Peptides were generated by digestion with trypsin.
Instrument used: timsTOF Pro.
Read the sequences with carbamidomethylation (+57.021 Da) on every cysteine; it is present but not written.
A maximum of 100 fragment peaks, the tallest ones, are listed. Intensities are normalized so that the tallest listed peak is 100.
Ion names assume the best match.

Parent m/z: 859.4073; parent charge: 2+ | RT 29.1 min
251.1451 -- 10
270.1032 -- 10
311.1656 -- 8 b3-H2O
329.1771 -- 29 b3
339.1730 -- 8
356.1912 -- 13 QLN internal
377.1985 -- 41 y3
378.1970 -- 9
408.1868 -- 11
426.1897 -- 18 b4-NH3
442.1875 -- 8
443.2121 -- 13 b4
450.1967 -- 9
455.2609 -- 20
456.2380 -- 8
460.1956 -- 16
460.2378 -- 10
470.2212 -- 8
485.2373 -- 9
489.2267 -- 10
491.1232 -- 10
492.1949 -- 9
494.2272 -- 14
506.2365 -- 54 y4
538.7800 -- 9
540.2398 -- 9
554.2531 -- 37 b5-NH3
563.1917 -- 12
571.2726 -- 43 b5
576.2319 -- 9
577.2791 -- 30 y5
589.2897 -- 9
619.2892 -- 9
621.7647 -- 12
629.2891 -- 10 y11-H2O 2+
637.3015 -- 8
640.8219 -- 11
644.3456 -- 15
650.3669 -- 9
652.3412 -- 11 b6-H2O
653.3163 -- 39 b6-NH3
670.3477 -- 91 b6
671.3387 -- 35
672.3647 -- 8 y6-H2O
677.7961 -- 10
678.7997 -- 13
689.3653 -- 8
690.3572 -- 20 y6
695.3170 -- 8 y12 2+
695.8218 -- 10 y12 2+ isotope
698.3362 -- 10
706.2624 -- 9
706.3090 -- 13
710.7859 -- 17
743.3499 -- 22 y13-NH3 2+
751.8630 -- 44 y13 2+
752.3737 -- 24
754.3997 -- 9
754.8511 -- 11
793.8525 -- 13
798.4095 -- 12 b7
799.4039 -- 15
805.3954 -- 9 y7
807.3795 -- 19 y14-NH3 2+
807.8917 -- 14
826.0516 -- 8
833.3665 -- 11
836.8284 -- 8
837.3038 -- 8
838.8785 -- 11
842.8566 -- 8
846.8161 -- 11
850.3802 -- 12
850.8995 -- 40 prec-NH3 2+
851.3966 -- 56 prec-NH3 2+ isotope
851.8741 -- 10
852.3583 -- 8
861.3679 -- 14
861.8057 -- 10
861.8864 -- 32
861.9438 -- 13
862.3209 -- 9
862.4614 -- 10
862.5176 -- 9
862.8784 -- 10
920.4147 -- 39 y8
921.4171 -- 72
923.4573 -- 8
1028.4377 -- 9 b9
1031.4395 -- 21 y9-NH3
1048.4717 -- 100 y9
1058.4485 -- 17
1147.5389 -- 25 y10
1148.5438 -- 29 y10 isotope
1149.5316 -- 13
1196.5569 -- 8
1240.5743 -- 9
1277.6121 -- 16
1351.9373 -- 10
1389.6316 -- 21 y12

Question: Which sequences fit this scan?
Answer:
#1 SQLNQVQDDLAETEK (99%)

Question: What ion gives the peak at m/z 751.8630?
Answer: At m/z 751.8630: y13 2+, corresponding to the last 13 residues (LNQVQDDLAETEK), charge 2+.

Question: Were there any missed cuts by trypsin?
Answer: Count: 0.

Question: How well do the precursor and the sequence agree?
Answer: With a calculated m/z of 859.4156, the error comes to -9.6 ppm.

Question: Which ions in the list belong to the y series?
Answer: y3, y4, y5, y6, y7, y8, y9, y10, y12 and y13.